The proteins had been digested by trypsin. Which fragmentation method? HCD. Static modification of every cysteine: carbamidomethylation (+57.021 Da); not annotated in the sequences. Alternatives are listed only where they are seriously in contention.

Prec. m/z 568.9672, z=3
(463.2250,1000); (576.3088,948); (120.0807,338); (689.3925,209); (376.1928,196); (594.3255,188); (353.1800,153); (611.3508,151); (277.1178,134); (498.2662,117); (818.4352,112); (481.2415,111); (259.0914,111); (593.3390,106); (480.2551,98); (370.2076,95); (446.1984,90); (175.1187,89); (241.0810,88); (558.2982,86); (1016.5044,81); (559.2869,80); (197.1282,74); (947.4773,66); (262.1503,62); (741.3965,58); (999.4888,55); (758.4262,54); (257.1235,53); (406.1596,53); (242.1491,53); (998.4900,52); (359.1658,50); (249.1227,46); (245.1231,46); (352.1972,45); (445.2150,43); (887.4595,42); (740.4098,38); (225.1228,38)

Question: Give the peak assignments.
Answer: immonium F (120.0807); y(1)+ (175.1187); b(2)-NH3+ (225.1228); int. EE-H2O (241.0810); b(2)+ (242.1491); y(2)-NH3+ (245.1231); int. FE-CO (249.1227); int. QQ (257.1235); int. EE (259.0914); y(2)+ (262.1503); int. FE (277.1178); b(3)-H2O+ (352.1972); b(3)-NH3+ (353.1800); y(3)-NH3+ (359.1658); b(3)+ (370.2076); y(3)+ (376.1928); int. FEE (406.1596); y(4)-H2O+ (445.2150); y(4)-NH3+ (446.1984); y(4)+ (463.2250); b(4)-H2O+ (480.2551); b(4)-NH3+ (481.2415); b(4)+ (498.2662); y(5)-H2O+ (558.2982); y(5)-NH3+ (559.2869); y(5)+ (576.3088); b(5)-H2O+ (593.3390); b(5)-NH3+ (594.3255); b(5)+ (611.3508); y(6)+ (689.3925); b(6)-H2O+ (740.4098); b(6)-NH3+ (741.3965); y(7)+ (818.4352); b(7)+ (887.4595); y(8)+ (947.4773); b(8)-H2O+ (998.4900); b(8)-H2O+ M+1 (999.4888); b(8)+ (1016.5044)

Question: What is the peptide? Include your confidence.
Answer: {"QIQQLFEEILSNSR": "99%"}